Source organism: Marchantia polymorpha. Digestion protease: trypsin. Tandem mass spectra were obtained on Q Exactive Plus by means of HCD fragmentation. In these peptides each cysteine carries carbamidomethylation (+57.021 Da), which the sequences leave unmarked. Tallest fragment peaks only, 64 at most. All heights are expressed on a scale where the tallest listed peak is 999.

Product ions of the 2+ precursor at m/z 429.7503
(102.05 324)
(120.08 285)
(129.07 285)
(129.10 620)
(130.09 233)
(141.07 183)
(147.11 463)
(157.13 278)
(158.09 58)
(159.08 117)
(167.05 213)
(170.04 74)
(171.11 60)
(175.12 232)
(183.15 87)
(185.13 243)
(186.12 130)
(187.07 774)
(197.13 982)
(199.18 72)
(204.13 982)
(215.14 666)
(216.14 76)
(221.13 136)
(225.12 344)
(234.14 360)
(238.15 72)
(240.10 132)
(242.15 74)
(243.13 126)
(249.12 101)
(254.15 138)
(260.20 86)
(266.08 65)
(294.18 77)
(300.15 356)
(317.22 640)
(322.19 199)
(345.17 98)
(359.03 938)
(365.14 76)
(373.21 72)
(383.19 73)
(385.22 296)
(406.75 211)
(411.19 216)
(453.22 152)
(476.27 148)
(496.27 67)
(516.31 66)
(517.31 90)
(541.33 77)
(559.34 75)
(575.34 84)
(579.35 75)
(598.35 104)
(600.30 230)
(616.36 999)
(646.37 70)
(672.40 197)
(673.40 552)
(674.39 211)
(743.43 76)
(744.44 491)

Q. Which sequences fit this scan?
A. ELGEILGK, probability 98%

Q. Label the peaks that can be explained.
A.
102.05 → a1
129.10 → y1-18
130.09 → y1-17
147.11 → y1
204.13 → y2
215.14 → a2
225.12 → b2-18
243.13 → b2
300.15 → b3
317.22 → y3
411.19 → b4-18
541.33 → y5-18
559.34 → y5
598.35 → y6-18
616.36 → y6

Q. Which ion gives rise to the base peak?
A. The identity of the m/z 616.36 peak is y6: the last 6 residues (GEILGK), charge 1+.

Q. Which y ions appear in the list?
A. y1, y2, y3, y5 and y6.

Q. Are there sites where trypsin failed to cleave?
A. None.

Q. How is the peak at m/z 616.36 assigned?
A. Assignment for m/z 616.36: y6, i.e. the last 6 residues (GEILGK), charge 1+.